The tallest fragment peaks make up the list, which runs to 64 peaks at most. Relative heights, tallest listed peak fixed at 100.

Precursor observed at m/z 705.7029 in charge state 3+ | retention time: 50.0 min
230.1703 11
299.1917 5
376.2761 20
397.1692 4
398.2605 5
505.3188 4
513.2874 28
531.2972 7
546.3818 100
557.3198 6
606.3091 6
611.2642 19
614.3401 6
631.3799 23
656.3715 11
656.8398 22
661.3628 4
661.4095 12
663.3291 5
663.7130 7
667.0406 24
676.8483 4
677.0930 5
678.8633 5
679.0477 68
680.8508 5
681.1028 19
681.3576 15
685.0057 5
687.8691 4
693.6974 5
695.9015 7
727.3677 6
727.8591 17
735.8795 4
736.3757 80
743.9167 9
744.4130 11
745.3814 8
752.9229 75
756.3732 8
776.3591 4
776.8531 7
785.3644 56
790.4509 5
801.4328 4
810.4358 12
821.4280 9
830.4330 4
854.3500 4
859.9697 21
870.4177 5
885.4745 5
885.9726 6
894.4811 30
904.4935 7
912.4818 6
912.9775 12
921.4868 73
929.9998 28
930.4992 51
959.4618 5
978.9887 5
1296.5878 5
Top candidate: [+229.1629]-S[+79.9663]VDNEK[+229.1629]NEDGIK[+229.1629] (prob. 99%)
PTMs: a TMT 6/10/11-plex tag on the N-terminus, phosphorylation on S1, a TMT 6/10/11-plex tag on K6 and a TMT 6/10/11-plex tag on K12
Molecular formula: C78[13C]12H151N19[15N]3O33P
Error: +0.2 ppm
Cleavages seen: 10 of 11
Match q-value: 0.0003
Organism: Plasmodium falciparum
Observed mass: 2114.087 Da
Peak identities:
m/z 230.1703: whole tag
m/z 376.2761: y1
m/z 397.1692: b1
m/z 398.2605: b2-H3PO4
m/z 513.2874: b3-H3PO4
m/z 546.3818: y3
m/z 557.3198: b6-H3PO4^2+
m/z 606.3091: b6^2+
m/z 611.2642: b3
m/z 614.3401: b7-H3PO4^2+
m/z 631.3799: y7^2+
m/z 661.4095: y4
m/z 663.3291: b7^2+
m/z 678.8633: b8-H3PO4^2+
m/z 695.9015: y8^2+
m/z 736.3757: b9-H3PO4^2+
m/z 743.9167: y9-H2O^2+
m/z 744.4130: y9-NH3^2+
m/z 752.9229: y9^2+
m/z 756.3732: b5-H3PO4
m/z 776.3591: b9-H2O^2+
m/z 776.8531: b9-NH3^2+
m/z 785.3644: b9^2+
m/z 790.4509: y5
m/z 801.4328: y10-H2O^2+
m/z 810.4358: y10^2+
m/z 821.4280: b11-H3PO4^2+
m/z 854.3500: b5
m/z 859.9697: y11^2+
m/z 870.4177: b11^2+
m/z 904.4935: y6

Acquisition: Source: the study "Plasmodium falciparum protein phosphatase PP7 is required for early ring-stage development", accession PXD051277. The sample was obtained from Plasmodium falciparum 3D7. The sample: strain: 3D7 DiCre PP7-HA:loxP; material: schizonts (saponin-lysed parasite pellet); medium: RPMI 1640 with Albumax II in human erythrocytes; extract: SMOAC phosphopeptide enrichment, basic reversed-phase fractionation; tmt channels: vehicle (DMSO) vs rapamycin-induced PP7 disruption, 5 each; fraction: fraction 4. The protein sample was treated with trypsin for digestion. Recorded with CID fragmentation (instrument: Orbitrap Eclipse).